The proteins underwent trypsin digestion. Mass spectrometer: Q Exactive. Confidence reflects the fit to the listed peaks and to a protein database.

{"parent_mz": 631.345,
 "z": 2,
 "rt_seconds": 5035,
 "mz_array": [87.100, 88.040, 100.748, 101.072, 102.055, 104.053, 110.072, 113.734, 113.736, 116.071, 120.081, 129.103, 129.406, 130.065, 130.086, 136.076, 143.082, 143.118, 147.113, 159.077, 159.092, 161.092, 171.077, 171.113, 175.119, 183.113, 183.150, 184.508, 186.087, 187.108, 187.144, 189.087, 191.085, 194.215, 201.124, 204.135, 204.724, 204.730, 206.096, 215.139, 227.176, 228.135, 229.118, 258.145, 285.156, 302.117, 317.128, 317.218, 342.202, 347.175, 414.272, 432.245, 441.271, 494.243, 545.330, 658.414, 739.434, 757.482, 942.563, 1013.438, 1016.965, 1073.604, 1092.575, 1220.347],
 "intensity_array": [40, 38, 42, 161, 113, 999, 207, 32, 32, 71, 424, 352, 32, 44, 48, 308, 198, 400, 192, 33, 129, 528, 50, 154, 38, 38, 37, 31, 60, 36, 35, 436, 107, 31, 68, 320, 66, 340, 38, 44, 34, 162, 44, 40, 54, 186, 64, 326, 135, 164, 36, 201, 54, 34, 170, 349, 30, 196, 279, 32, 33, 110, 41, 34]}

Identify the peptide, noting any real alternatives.
TSMGQVLLDLGK
Match confidence: confident, 99%

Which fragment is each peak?
y(1) +K at 147.113; y(2) +G at 204.135; y(3) +L at 317.218; y(4) +D at 432.245; y(5) +L at 545.330; y(6) +L at 658.414; y(7) +V at 757.482; y(9) +GQ at 942.563; y(10) +M at 1073.604; b(2) +TS at 189.087; y(1)-H2O at 129.103; y(1)-NH3 at 130.086; y(2)-NH3 at 187.108; b(2)-H2O at 171.077; b(3)-H2O at 302.117; a(2) at 161.092; internal LG-CO at 143.118; internal LG at 171.113; internal GQ at 186.087; internal LD-CO at 201.124; internal LL at 227.176; internal QV at 228.135; internal LD at 229.118; internal GQV at 285.156; internal MGQ at 317.128; internal LLD at 342.202; internal VLLD at 441.271; imm. D at 88.040; imm. Q at 101.072; imm. M at 104.053

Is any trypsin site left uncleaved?
No missed sites.

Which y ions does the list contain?
y1, y2, y3, y4, y5, y6, y7, y9 and y10.

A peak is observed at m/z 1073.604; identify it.
At m/z 1073.604 the ion is y(10), which denotes the last 10 residues (MGQVLLDLGK), charge 1+.

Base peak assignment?
Ion imm. M is the peak at m/z 104.053: the immonium ion of methionine.